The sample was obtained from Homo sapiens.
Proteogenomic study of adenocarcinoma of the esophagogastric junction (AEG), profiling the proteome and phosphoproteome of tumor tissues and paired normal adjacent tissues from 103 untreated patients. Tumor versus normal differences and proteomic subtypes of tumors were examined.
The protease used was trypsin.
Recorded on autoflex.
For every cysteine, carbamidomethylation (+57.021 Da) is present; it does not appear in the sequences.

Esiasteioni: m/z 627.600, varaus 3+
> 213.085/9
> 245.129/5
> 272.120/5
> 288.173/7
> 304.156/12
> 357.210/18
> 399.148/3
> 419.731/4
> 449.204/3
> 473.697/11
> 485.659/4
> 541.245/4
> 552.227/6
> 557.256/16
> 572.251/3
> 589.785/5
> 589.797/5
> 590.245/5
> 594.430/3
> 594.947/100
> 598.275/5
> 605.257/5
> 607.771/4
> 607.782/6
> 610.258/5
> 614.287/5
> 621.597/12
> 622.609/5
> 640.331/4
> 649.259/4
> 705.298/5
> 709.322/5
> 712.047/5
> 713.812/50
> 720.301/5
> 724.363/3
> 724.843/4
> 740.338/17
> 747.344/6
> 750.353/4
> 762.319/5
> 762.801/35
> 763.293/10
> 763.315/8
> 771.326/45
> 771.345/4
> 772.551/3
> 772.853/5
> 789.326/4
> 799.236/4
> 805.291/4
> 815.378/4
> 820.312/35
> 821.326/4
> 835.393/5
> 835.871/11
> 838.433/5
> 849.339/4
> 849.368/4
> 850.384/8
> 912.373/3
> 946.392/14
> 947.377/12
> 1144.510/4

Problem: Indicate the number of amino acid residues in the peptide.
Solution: The peptide has 15 residues.

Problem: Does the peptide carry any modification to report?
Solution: Yes, report phosphorylation on S7.

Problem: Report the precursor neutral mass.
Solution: Taking the proton mass 1.00728 off the m/z and then multiplying by 3 gives 1879.778 Da.

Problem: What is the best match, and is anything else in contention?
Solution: IKDPDAS[Phospho]KPEDWDER
Certainty: almost certain
Other contenders: none found

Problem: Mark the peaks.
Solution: 304.156 y2+, 605.257 y4+, 720.301 y5+, 849.339 y6+, 946.392 y7+, 473.697 y7++, 762.801 y12++, 820.312 y13++, 357.210 b3+, 640.331 b6+, 789.326 b13++, 607.771 y10-H3PO4++, 713.812 y12-H3PO4++, 771.326 y13-H3PO4++, 835.393 y14-H3PO4++, 1144.510 b10-NH3+, 572.251 b10-H2O++, 589.785 b11-H3PO4++, 740.338 b13-H3PO4++, 594.947 precursor-H3PO4+++, 621.597 precursor-H2O+++, 213.085 internal DP, 399.148 internal DPDA

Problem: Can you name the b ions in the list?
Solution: b3, b6 and b13.

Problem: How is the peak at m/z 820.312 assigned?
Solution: m/z 820.312 represents y13++, namely the last 13 residues (DPDASKPEDWDER), charge 2+.

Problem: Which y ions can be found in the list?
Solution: y2, y4, y5, y6, y7, y12 and y13.

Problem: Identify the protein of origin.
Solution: Calreticulin (CALR, P27797), residues 208 to 222.